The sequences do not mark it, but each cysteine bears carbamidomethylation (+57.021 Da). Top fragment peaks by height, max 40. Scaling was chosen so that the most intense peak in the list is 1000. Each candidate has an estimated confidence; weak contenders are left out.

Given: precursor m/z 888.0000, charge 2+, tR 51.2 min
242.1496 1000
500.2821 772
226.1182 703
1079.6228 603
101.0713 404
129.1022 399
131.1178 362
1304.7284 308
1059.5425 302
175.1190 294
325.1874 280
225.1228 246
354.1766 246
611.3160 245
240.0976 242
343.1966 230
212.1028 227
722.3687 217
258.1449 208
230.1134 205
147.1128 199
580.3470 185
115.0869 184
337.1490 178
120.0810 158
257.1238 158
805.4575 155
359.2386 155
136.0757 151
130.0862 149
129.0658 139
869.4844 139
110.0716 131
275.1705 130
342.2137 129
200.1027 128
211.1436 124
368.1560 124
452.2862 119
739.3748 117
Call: LQTQPQPLLQQPQQK, 0.90
Formula: C78H131N23O24
Calculated mass: 1773.9737 Da
Precursor mass error: +6.6 ppm
Cleavages seen: 8 of 14
Organism: Homo sapiens
Observed mass: 1773.985 Da
Residues whose order the peaks leave open: L1-Q2, P5-Q6, P7-L8, L9-Q11, P12-Q13
Interpreted peaks:
m/z 147.11: y(1) +K
m/z 275.17: y(2) +Q
m/z 500.28: y(4) +PQ
m/z 869.48: y(7) +LQQ
m/z 1079.62: y(9) +PL
m/z 1304.73: y(11) +PQ
m/z 242.15: b(2) +LQ
m/z 343.20: b(3) +T
m/z 129.10: y(1)-18
m/z 130.09: y(1)-17
m/z 258.14: y(2)-17
m/z 611.32: y(5)-17
m/z 739.37: y(6)-17
m/z 225.12: b(2)-17
m/z 325.19: b(3)-18
m/z 211.14: int PL
m/z 212.10: int QT-18
m/z 226.12: int QP
m/z 230.11: int QT
m/z 257.12: int QQ
m/z 354.18: int QPQ
m/z 452.29: int QPLL
m/z 580.35: int PLLQQ
m/z 101.07: Q immonium

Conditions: The sample material stems from Homo sapiens. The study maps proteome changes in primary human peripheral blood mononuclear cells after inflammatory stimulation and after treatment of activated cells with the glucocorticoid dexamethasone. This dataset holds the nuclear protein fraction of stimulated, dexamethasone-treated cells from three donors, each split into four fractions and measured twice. Peptides were fragmented with HCD.